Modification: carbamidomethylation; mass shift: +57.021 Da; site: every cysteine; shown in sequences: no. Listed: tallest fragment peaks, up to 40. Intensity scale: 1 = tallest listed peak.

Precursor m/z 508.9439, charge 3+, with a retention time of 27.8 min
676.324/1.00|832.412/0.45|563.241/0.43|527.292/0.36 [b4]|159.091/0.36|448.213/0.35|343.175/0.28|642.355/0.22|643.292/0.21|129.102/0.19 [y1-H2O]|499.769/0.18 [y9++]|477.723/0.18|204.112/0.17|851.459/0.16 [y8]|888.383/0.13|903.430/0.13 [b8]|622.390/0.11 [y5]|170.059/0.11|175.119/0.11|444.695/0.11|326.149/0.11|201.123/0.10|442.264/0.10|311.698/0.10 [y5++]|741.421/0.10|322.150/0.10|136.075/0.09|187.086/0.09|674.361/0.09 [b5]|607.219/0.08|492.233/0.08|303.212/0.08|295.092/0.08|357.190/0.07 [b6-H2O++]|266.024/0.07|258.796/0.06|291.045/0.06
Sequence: RLQEFGGDISKFK - 90%
Precursor error: +0.2 ppm; Bond coverage: 3 of 12

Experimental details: Digestion of the proteins employed trypsin. Mass spectrometer Orbitrap Fusion Lumos, fragmentation HCD.